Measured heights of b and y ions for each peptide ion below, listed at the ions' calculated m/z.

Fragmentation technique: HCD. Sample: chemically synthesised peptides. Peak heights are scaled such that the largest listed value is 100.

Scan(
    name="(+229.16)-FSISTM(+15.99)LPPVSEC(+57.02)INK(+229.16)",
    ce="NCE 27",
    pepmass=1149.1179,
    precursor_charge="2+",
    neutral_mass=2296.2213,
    peaks={1272.6819: (100, "y9"), 1025.5538: (94, "b7"), 912.4698: (27, "b6"), 577.3547: (24, "b3"), 979.5080: (21, "y6"), 376.2757: (15, "y1"), 664.3867: (15, "b4"), 490.3187: (13, "y2"), 636.8446: (11, "y9^2+"), 377.2386: (10, "b1"), 765.4344: (10, "b5"), 1385.7660: (10, "y10"), 1175.6292: (9, "y8"), 464.2707: (8, "b2"), 763.4333: (6, "y4"), 1318.7278: (6, "b10"), 892.4760: (5, "y5"), 1720.8811: (5, "y13")}
)

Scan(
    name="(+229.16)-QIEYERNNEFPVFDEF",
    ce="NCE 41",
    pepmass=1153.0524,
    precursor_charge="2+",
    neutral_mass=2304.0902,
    peaks={358.2288: (100, "b1"), 600.3555: (53, "b3"), 703.3491: (53, "b9^2+"), 763.4188: (39, "b4"), 471.3128: (33, "b2"), 892.4614: (23, "b5"), 825.4097: (20, "b11^2+"), 776.8833: (18, "b10^2+"), 638.8278: (16, "b8^2+"), 166.0863: (9, "y1"), 753.3454: (6, "y6"), 874.9439: (4, "b12^2+"), 1005.9916: (4, "b14^2+"), 1276.6483: (4, "b8"), 1405.6909: (4, "b9"), 295.1288: (3, "y2")}
)

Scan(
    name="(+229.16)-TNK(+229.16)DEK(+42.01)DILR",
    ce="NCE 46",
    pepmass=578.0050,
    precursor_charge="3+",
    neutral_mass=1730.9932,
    peaks={175.1190: (100, "y1"), 401.2871: (69, "y3"), 666.3640: (59, "b7^2+"), 459.2765: (41, "b4^2+"), 815.4622: (27, "y6"), 523.7978: (22, "b5^2+"), 686.4196: (13, "y5"), 288.2030: (12, "y2"), 331.2179: (11, "b1"), 608.8505: (10, "b6^2+"), 445.2608: (9, "b2"), 516.3140: (9, "y4"), 930.4891: (8, "y7"), 401.7630: (5, "b3^2+"), 644.3771: (5, "y8^2+"), 701.3986: (2, "y9^2+"), 1331.7207: (2, "b7")}
)

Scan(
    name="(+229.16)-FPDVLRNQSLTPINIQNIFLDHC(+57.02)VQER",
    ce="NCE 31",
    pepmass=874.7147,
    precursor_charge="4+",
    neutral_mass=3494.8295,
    peaks={913.0121: (100, "b14^2+"), 750.9222: (92, "b11^2+"), 1203.5575: (54, "y9"), 855.9907: (38, "b13^2+"), 969.5541: (38, "b15^2+"), 828.3781: (31, "y6"), 943.4050: (31, "y7"), 1056.4891: (31, "y8"), 1090.6049: (31, "b17^2+"), 414.6927: (23, "y6^2+"), 589.3184: (23, "b3"), 1033.5834: (23, "b16^2+"), 1430.6846: (23, "y11"), 175.1190: (15, "y1"), 377.2386: (15, "b1"), 602.2824: (15, "y9^2+"), 691.3192: (15, "y5"), 700.3984: (15, "b10^2+"), 1147.1470: (15, "b18^2+"), 1316.6416: (15, "y10"), 658.8244: (8, "y10^2+"), 715.8459: (8, "y11^2+"), 969.8468: (8, "y24^3+"), 1040.5400: (8, "y26^3+"), 1334.7367: (8, "b21^2+")}
)

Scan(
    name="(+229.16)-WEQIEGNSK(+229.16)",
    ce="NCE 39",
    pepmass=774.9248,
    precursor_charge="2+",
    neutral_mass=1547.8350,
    peaks={673.3507: (100, "b3"), 545.2921: (92, "b2"), 416.2495: (70, "b1"), 634.3721: (70, "y4"), 763.4147: (52, "y5"), 376.2757: (42, "y1"), 463.3078: (42, "y2"), 786.4348: (34, "b4"), 915.4774: (29, "b5"), 876.4988: (25, "y6"), 577.3507: (18, "y3"), 1133.6000: (17, "y8"), 1004.5574: (14, "y7"), 972.4988: (9, "b6"), 1086.5417: (9, "b7"), 1173.5737: (4, "b8")}
)

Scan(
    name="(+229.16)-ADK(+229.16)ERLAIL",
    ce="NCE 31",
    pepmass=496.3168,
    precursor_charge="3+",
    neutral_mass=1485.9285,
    peaks={536.3580: (100, "y7^2+"), 416.2343: (68, "b2"), 451.7710: (59, "b4^2+"), 132.1019: (26, "y1"), 621.8821: (26, "b7^2+"), 245.1860: (24, "y2"), 387.2497: (24, "b3^2+"), 585.4083: (21, "y5"), 678.4242: (18, "b8^2+"), 593.8715: (12, "y8^2+"), 301.2073: (9, "b1")}
)

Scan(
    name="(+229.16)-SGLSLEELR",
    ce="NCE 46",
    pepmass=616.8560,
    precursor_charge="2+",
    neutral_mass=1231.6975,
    peaks={175.1190: (100, "y1"), 574.3398: (70, "b4"), 288.2030: (62, "y2"), 487.3078: (31, "b3"), 687.4238: (24, "b5"), 816.4664: (24, "b6"), 374.2237: (23, "b2"), 417.2456: (14, "y3"), 317.2022: (13, "b1"), 945.5090: (7, "b7"), 746.4043: (6, "y6"), 916.5098: (5, "y8"), 859.4883: (2, "y7")}
)

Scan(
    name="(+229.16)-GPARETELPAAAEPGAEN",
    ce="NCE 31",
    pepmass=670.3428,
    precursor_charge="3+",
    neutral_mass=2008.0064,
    peaks={761.9068: (100, "b13^2+"), 697.3855: (64, "b12^2+"), 661.8669: (62, "b11^2+"), 487.2147: (41, "y5"), 626.3484: (30, "b10^2+"), 133.0608: (14, "y1"), 542.3034: (13, "b8^2+"), 838.9439: (11, "b15^2+"), 485.7614: (8, "b7^2+"), 590.8298: (8, "b9^2+"), 874.4625: (6, "b16^2+"), 1083.5996: (5, "b8"), 262.1034: (3, "y2"), 938.9838: (3, "b17^2+"), 970.5155: (3, "b7"), 287.1917: (2, "b1"), 333.1405: (2, "y3"), 740.4252: (2, "b5"), 810.4332: (2, "b14^2+"), 1322.7266: (1, "b11")}
)

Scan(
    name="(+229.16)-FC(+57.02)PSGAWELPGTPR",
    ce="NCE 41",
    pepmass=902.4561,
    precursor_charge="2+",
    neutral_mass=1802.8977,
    peaks={377.2386: (100, "b1"), 537.2693: (77, "b2"), 175.1190: (73, "y1"), 849.4127: (71, "b6"), 527.2936: (66, "y5"), 640.3777: (58, "y6"), 272.1717: (54, "y2"), 1267.6429: (50, "y12"), 1164.5345: (43, "b8"), 1035.4919: (36, "b7"), 778.3755: (35, "b5"), 1427.6736: (18, "y13"), 721.3541: (14, "b4"), 955.4996: (14, "y8"), 1083.5582: (14, "y10"), 1170.5902: (12, "y11"), 1277.6187: (9, "b9"), 1629.7933: (8, "b13"), 769.4203: (7, "y7"), 1026.5367: (7, "y9"), 430.2408: (4, "y4")}
)

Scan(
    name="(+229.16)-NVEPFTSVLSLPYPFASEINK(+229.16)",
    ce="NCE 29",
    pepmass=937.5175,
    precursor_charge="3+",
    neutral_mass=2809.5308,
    peaks={1394.7517: (100, "y10"), 1134.6356: (39, "y8"), 572.3242: (28, "b3"), 376.2757: (27, "y1"), 567.8215: (26, "y8^2+"), 1004.5250: (21, "b7"), 816.4453: (17, "b5"), 819.4774: (17, "y5"), 490.3187: (15, "y2"), 697.8795: (14, "y10^2+"), 917.4930: (13, "b6"), 1303.7096: (12, "b10"), 890.5145: (11, "y6"), 1297.6990: (11, "y9"), 603.4027: (10, "y3"), 732.4453: (10, "y4"), 1103.5934: (10, "b8"), 1216.6775: (10, "b9"), 1416.7936: (10, "b11")}
)

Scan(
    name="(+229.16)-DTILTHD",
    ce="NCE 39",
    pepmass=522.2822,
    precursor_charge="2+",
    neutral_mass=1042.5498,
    peaks={271.1037: (100, "y2"), 559.3289: (94, "b3"), 672.4130: (73, "b4"), 446.2448: (60, "b2"), 773.4606: (41, "b5"), 345.1971: (23, "b1"), 372.1514: (23, "y3"), 485.2354: (5, "y4"), 455.7634: (4, "b6^2+"), 134.0448: (1, "y1")}
)

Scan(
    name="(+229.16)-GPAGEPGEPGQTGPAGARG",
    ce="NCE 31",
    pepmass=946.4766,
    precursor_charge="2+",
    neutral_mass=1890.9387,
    peaks={641.3456: (100, "b5"), 924.4624: (77, "b8"), 968.4908: (76, "y11"), 1251.6077: (62, "y14"), 287.1917: (31, "b1"), 455.2816: (13, "b3"), 512.3030: (13, "b4"), 585.3104: (12, "y7"), 686.3580: (8, "y8"), 908.9606: (6, "b18^2+"), 1605.7616: (6, "y18"), 803.3844: (5, "y18^2+"), 1206.5952: (5, "b11"), 528.2889: (4, "y6"), 795.4199: (4, "b7"), 1078.5366: (4, "b10"), 1307.6429: (4, "b12"), 1437.6718: (4, "y16"), 360.1990: (3, "y4"), 626.3074: (3, "y14^2+"), 1154.5549: (3, "y13"), 384.2444: (2, "b2")}
)

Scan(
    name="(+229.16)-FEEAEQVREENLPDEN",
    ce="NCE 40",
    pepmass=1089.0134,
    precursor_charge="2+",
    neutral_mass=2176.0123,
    peaks={835.4035: (100, "b5"), 506.2812: (94, "b2"), 635.3238: (93, "b3"), 963.4621: (91, "b6"), 706.3609: (85, "b4"), 377.2386: (77, "b1"), 795.8835: (51, "b11^2+"), 474.1831: (37, "y4"), 958.4654: (28, "b14^2+"), 738.8621: (27, "b10^2+"), 1062.5305: (27, "b7"), 852.4255: (24, "b12^2+"), 609.8195: (21, "b8^2+"), 133.0608: (9, "y1"), 674.3408: (9, "b9^2+"), 262.1034: (6, "y2")}
)